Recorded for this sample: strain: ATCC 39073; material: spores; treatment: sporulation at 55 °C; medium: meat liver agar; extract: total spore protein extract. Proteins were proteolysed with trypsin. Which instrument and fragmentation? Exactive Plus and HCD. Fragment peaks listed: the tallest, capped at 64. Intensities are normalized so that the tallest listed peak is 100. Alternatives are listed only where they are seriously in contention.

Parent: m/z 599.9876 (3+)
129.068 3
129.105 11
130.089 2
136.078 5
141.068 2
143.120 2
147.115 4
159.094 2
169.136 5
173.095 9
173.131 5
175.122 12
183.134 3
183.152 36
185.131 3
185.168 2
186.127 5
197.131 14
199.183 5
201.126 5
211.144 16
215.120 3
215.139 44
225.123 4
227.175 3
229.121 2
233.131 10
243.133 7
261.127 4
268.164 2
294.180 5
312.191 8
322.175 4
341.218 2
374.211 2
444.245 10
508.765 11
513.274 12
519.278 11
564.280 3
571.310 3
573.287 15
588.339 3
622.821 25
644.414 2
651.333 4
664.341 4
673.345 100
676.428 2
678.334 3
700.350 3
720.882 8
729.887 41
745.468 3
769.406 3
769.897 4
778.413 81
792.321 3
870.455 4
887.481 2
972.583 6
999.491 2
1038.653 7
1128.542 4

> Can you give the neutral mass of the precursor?
1796.941 Da, obtained as 3 × (m/z − 1.00728).

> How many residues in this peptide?
Number of residues: 15.

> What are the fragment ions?
588.339 [y4], 887.481 [y7], 444.245 [y7 2+], 508.765 [y8 2+], 573.287 [y9 2+], 622.821 [y10 2+], 673.345 [y11 2+], 729.887 [y12 2+], 778.413 [y13 2+], 519.278 [y13 3+], 243.133 [b2], 571.310 [y4-NH3], 700.350 [y5-NH3], 870.455 [y7-NH3], 999.491 [y8-NH3], 1128.542 [y9-NH3], 564.280 [y9-H2O 2+], 664.341 [y11-H2O 2+], 720.882 [y12-H2O 2+], 769.406 [y13-H2O 2+], 769.897 [y13-NH3 2+], 225.123 [b2-H2O], 322.175 [b3-H2O], 215.139 [a2], 312.191 [a3], 211.144 [internal LP]

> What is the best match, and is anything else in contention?
ELPLTVEEGLEAWRR (prob. 0.99)